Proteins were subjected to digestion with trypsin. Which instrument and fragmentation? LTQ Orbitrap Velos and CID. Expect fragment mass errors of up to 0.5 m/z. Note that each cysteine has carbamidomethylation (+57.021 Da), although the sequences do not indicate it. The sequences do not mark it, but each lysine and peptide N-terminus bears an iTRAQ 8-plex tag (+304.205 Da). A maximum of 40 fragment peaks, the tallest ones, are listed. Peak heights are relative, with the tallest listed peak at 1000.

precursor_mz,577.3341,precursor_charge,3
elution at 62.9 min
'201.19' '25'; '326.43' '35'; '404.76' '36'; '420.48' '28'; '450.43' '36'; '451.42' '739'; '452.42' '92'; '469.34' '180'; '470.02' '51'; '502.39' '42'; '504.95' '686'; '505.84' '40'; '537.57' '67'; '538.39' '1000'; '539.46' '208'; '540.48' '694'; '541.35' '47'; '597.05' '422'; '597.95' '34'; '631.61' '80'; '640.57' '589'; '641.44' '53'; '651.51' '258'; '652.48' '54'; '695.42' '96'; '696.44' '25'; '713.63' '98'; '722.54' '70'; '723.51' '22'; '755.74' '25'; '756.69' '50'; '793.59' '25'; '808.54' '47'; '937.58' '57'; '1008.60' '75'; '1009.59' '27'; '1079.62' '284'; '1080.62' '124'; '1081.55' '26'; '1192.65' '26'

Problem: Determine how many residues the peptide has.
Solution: It contains 10 residues.

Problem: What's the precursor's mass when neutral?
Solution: 1728.980 Da. Working: subtract the proton mass 1.00728 from the m/z, then multiply by 3.

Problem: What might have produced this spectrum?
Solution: DFQIEAAISK - 0.99

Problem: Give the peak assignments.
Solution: y1 +K 451.42, y2 +S 538.39, y3 +I 651.51, y3++ 326.43, y4 +A 722.54, y5 +A 793.59, b3 +DFQ 695.42, b4 +I 808.54, b5 +E 937.58, b5++ 469.34, b6 +A 1008.60, b6++ 504.95, b7 +A 1079.62, b7++ 540.48, b8 +I 1192.65, b8++ 597.05, b9++ +S 640.57, b9-H2O++ 631.61, y1 13C 452.42, y2 13C 539.46, y3 13C 652.48, b3 13C 696.44, y4 13C 723.51, b6 13C 1009.59, b7 13C 1080.62

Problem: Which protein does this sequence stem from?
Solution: Very long-chain specific acyl-CoA dehydrogenase, mitochondrial (Acadvl, P45953, Rattus norvegicus), residues 410 to 419.

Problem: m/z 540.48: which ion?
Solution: Peak m/z 540.48 -> b7++: the first 7 residues (DFQIEAA), charge 2+.

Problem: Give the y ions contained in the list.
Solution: y1, y2, y3, y4 and y5.

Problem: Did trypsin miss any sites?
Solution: Missed sites: 0.